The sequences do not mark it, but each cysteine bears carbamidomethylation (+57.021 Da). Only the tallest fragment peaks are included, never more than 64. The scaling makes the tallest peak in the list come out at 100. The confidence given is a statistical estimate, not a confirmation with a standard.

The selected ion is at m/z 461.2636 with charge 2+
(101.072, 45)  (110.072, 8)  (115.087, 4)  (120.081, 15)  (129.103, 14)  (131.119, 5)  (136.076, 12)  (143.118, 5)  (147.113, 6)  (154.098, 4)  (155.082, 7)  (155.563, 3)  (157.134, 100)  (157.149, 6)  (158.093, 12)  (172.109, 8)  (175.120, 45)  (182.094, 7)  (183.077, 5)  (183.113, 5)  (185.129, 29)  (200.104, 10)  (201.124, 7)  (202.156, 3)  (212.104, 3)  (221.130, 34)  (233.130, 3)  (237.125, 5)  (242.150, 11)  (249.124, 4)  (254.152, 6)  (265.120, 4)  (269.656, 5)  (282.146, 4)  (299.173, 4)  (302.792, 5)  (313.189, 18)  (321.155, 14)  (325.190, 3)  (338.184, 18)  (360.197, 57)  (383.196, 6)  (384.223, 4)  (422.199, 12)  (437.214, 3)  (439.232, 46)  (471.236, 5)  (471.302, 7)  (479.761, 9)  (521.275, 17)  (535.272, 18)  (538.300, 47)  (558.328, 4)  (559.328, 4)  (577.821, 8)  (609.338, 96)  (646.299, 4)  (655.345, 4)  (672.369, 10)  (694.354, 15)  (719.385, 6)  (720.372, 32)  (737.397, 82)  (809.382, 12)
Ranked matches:
* ALQAVTYR (confidence 99%)
PTMs: none
Formula: C41H68N12O12
Mass error: +5.1 ppm
Cleavages seen: 6 of 7
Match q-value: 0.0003
Peak assignments: 101.072 imm. Q, 136.076 imm. Y, 157.134 a2+, 158.093 y1-NH3+, 172.109 internal QA-CO, 175.120 y1+, 183.113 internal VT-H2O, 185.129 b2+, 200.104 internal QA, 201.124 internal VT, 237.125 internal TY-CO, 242.150 internal LQ, 265.120 internal TY, 269.656 y4++, 299.173 internal QAV, 313.189 b3+, 321.155 y2-NH3+, 338.184 y2+, 360.197 y6-H2O++, 384.223 b4+, 439.232 y3+, 521.275 y4-NH3+, 538.300 y4+, 609.338 y5+, 719.385 y6-H2O+, 720.372 y6-NH3+, 737.397 y6+

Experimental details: Species in the dataset: Mus musculus and Rattus norvegicus. The protease here was trypsin. Fragmentation was done with HCD.